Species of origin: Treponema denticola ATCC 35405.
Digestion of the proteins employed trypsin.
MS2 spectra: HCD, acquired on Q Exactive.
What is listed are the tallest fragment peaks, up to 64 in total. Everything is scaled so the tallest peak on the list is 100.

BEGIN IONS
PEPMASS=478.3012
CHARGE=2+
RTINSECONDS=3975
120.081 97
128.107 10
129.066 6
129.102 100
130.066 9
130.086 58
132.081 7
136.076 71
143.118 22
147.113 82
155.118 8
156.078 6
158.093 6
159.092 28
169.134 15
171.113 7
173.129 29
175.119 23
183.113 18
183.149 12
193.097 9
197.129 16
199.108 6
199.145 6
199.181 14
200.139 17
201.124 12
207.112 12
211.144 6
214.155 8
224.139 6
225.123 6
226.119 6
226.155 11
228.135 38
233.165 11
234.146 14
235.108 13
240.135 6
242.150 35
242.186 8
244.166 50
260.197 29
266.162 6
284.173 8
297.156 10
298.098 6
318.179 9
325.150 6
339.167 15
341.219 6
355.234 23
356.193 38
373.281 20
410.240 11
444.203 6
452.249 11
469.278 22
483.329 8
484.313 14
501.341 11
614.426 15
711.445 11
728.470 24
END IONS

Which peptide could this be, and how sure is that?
{"GGLNLQLIK": "secure, 99%"}

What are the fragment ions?
147.113 = y(1); 260.197 = y(2); 373.281 = y(3); 501.341 = y(4); 614.426 = y(5); 728.470 = y(6); 228.135 = b(3); 129.102 = y(1)-H2O; 130.086 = y(1)-NH3; 242.186 = y(2)-H2O; 483.329 = y(4)-H2O; 484.313 = y(4)-NH3; 711.445 = y(6)-NH3; 325.150 = b(4)-NH3; 200.139 = a(3); 341.219 = int LNL; 355.234 = int LQL; 356.193 = int NLQ; 469.278 = int LNLQ

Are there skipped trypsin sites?
No, none.

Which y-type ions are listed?
y1, y2, y3, y4, y5 and y6.

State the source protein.
Type I restriction-modification system, S subunit, putative (TDE_0368, Q73QS5), residues 100 to 108.

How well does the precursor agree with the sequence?
Theoretical m/z = 478.3004, thus error = +1.7 ppm.